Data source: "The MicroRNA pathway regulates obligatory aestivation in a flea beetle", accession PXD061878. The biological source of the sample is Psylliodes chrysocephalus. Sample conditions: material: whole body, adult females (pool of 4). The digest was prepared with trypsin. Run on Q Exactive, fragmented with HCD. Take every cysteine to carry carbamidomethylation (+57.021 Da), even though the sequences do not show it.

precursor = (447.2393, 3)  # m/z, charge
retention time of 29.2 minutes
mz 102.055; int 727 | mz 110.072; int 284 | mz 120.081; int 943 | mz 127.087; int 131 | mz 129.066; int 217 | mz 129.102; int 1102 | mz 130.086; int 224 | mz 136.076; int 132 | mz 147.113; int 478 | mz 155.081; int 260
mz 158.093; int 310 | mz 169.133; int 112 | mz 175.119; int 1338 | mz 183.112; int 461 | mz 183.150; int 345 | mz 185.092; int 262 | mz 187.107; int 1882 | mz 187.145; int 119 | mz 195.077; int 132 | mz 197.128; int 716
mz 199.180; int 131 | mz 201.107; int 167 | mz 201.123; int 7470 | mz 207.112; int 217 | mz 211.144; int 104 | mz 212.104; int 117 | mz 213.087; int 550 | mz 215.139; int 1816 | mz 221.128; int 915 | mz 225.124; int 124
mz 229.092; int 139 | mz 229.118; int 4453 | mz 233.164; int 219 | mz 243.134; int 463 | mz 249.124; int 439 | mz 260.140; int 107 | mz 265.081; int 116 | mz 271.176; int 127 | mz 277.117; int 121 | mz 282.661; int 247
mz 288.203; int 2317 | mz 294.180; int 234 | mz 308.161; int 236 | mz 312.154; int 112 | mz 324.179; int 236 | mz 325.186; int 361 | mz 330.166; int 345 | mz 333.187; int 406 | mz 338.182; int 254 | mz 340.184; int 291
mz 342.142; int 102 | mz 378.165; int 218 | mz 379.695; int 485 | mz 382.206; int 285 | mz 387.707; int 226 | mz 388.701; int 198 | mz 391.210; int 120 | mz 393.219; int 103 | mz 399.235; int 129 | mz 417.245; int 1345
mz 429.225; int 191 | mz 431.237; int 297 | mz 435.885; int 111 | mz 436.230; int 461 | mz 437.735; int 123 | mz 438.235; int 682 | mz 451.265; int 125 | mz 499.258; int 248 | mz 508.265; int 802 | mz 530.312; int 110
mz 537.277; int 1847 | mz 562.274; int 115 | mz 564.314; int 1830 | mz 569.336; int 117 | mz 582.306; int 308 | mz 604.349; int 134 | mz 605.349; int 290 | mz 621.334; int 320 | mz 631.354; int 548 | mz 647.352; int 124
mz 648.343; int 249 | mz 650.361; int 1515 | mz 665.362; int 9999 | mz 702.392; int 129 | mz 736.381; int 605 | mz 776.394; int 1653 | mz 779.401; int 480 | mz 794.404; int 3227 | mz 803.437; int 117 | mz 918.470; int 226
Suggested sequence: NPLPDTATVHFK - good
PTMs: none; Calculated mass: 1338.6932 Da; Error: +2.1 ppm; Explained intensity: 11%; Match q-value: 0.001; Taxon: Psylliodes chrysocephalus; Precursor neutral mass: 1338.696 Da; Order not shown by the fragments: N1-P2
Ion assignments: {"immonium H": 110.072, "immonium F": 120.081, "y1-H2O": 129.102, "y1-NH3": 130.086, "y1": 147.113, "b2-NH3": 195.077, "b2": 212.104, "y2": 294.180, "b3-NH3": 308.161, "b3": 325.186, "y7-H2O²⁺": 393.219, "y3": 431.237, "y9-H2O²⁺": 499.258, "y9²⁺": 508.265, "y4": 530.312, "y5": 631.354, "y6": 702.392, "y7": 803.437, "y8": 918.470}